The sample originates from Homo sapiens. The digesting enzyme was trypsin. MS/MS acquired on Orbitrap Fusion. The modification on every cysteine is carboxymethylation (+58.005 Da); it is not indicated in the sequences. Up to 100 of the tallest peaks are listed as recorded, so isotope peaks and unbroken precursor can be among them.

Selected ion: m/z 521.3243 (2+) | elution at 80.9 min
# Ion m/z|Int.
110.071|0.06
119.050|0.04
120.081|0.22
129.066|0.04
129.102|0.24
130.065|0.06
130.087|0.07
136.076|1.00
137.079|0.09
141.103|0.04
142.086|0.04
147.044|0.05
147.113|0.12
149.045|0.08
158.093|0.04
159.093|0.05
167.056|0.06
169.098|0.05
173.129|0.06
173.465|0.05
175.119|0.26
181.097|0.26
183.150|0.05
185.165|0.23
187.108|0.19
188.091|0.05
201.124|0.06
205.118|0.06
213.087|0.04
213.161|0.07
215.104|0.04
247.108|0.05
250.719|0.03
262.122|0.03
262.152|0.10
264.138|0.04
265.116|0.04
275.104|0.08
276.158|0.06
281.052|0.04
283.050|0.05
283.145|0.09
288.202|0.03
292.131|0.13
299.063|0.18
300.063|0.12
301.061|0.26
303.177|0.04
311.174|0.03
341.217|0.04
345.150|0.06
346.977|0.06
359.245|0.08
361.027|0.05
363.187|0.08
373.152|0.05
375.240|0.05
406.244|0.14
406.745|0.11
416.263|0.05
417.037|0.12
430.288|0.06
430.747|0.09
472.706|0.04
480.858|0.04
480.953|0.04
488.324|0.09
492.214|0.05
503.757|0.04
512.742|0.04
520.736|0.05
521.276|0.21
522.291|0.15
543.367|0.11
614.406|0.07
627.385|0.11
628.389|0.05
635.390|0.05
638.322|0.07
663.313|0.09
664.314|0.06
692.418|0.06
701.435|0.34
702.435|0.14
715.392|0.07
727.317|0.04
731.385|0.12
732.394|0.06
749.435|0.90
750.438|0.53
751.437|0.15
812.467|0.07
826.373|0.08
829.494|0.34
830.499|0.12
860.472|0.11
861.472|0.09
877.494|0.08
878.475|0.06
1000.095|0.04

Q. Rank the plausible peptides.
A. VLQSALAAIR
ID confidence: confident, 99%

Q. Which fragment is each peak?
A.
175.119,y1
288.202,y2
359.245,y3
430.288,y4
543.367,y5
614.406,y6
701.435,y7
829.494,y8
213.161,b2
341.217,b3
158.093,y1-NH3
812.467,y8-NH3
406.244,y8-H2O^2
185.165,a2
406.745,y8-H2O^2 13C
702.435,y7 13C
830.499,y8 13C

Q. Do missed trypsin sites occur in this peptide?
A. Missed cleavages: none.

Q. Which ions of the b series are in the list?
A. b2 and b3.

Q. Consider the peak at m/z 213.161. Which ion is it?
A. m/z 213.161 is b2: the first 2 residues (VL), charge 1+.

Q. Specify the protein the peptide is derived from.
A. Interleukin enhancer-binding factor 2 (ILF2, Q12905), residues 197 to 206.